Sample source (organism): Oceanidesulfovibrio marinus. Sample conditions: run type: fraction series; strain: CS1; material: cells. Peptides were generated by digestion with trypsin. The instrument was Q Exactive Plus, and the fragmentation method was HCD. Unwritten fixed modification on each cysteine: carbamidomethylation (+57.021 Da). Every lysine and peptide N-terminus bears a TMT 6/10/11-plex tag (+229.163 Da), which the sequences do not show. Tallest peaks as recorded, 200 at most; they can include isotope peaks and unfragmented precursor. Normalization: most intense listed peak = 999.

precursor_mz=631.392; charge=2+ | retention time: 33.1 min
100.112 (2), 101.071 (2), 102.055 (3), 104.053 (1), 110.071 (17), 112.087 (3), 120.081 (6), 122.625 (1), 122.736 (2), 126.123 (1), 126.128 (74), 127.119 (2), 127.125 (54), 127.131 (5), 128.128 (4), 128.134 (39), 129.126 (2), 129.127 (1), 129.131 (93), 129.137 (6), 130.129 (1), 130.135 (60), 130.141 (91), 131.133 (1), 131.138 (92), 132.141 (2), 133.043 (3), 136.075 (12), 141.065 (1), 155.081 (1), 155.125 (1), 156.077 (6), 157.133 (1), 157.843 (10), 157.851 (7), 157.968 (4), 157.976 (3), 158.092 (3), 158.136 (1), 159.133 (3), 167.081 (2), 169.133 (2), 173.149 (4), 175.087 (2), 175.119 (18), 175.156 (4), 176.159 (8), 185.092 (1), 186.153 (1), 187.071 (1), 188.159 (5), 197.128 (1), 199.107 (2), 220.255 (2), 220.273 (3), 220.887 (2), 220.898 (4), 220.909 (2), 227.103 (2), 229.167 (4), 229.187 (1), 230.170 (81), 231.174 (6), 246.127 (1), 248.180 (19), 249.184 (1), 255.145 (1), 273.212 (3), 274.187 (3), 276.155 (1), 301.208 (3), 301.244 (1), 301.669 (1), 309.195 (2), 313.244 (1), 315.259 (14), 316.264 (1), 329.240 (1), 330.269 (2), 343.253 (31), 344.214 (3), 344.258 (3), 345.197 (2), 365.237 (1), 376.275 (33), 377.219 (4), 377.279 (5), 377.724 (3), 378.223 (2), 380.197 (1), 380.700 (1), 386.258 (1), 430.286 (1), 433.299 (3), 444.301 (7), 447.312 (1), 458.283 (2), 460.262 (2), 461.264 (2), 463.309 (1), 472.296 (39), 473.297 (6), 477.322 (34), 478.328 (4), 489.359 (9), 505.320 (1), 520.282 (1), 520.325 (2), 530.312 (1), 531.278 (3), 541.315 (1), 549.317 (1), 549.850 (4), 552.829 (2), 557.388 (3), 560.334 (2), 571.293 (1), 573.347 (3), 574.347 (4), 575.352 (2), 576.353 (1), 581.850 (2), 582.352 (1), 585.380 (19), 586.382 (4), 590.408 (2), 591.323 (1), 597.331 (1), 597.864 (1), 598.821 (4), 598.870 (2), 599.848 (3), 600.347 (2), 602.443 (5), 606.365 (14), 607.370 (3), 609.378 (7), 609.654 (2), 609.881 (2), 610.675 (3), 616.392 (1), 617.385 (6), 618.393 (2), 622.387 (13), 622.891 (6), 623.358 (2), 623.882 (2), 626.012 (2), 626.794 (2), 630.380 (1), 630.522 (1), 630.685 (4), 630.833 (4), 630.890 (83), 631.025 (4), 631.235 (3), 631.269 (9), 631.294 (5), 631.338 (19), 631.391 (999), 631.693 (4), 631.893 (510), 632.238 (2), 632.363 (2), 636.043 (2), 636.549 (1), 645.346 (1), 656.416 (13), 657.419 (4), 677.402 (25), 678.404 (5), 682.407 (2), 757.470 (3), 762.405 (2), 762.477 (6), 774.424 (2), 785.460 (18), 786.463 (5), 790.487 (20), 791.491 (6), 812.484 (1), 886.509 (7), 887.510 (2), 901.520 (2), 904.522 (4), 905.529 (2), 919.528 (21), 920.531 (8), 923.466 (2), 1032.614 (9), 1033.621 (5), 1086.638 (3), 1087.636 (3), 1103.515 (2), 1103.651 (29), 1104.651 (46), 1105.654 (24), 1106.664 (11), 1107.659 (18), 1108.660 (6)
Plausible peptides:
- LELAETK [0.99]
Modifications: only the fixed ones; Molecular formula: C51[13C]8H102N10[15N]2O17; Matched intensity: 79%; Observed mass: 1260.769 Da; Order taken from the database: none
Fragment ions:
376.275 y1
477.322 y2
606.365 y3
677.402 y4
790.487 y5
919.528 y6
343.253 b1
472.296 b2
585.380 b3
656.416 b4
785.460 b5
886.509 b6
901.520 y6-H2O
315.259 a1
444.301 a2
557.388 a3
757.470 a5
622.387 p-H2O^2
631.391 p^2
102.055 imm. E
230.170 tag ion
126.123 tag reporter
126.128 tag reporter
127.119 tag reporter
127.125 tag reporter
127.131 tag reporter
128.128 tag reporter
128.134 tag reporter
129.126 tag reporter
129.127 tag reporter
129.131 tag reporter
129.137 tag reporter
130.129 tag reporter
130.135 tag reporter
130.141 tag reporter
131.133 tag reporter
131.138 tag reporter
132.141 tag reporter M+1
231.174 tag ion M+1
316.264 a1 M+1
344.258 b1 M+1
377.279 y1 M+1
473.297 b2 M+1
478.328 y2 M+1
586.382 b3 M+1
607.370 y3 M+1
622.891 p-H2O^2 M+1
631.893 p^2 M+1
657.419 b4 M+1
678.404 y4 M+1
786.463 b5 M+1
791.491 y5 M+1
887.510 b6 M+1
920.531 y6 M+1